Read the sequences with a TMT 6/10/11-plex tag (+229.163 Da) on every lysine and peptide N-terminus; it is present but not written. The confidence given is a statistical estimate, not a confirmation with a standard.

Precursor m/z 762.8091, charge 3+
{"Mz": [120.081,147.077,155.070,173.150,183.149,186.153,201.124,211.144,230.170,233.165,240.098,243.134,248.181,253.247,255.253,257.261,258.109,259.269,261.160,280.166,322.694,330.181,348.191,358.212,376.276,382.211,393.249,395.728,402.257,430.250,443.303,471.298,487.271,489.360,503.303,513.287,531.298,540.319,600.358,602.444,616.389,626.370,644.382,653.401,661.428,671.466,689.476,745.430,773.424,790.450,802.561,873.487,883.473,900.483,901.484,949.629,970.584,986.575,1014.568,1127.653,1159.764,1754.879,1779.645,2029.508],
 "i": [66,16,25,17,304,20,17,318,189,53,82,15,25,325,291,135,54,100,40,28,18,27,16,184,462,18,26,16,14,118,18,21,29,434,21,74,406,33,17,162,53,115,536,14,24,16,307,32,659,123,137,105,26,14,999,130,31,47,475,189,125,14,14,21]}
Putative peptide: EATIEQLLPIFLSLLK
Confidence: 0.99
PTMs: only the fixed ones; Chemical formula: C103[13C]8H186N20[15N]2O28; Theoretical neutral mass: 2285.4016 Da; Precursor error: +1.7 ppm; Cleavages seen: 13 of 15; Observed mass: 2285.405 Da
Assignments: y1 at 376.276, y2 at 489.360, y3 at 602.444, y4 at 689.476, y5 at 802.561, y6 at 949.629, y8 at 1159.764, b2 at 430.250, b3 at 531.298, b4 at 644.382, b5 at 773.424, b6 at 901.484, b7 at 1014.568, b8 at 1127.653, y4-H2O at 671.466, b3-H2O at 513.287, b4-H2O at 626.370, b6-H2O at 883.473, a2 at 402.257, a3 at 503.303, a4 at 616.389, a5 at 745.430, a6 at 873.487, a7 at 986.575, internal LP-CO at 183.149, internal LS at 201.124, internal LP at 211.144, internal IF-CO at 233.165, internal EQ-H2O at 240.098, internal IE at 243.134, internal EQ at 258.109, internal IF at 261.160, internal FLS-H2O at 330.181, internal FLS at 348.191, internal PIF at 358.212, internal LPIF at 471.298, F immonium at 120.081, intact tag at 230.170

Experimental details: The sample was prepared from Lathyrus oleraceus subsp. oleraceus. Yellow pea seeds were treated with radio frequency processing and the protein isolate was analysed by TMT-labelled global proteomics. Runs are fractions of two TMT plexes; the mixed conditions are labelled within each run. The sample: material: seed protein isolate. Digestion: trypsin. The spectra were recorded on Q Exactive.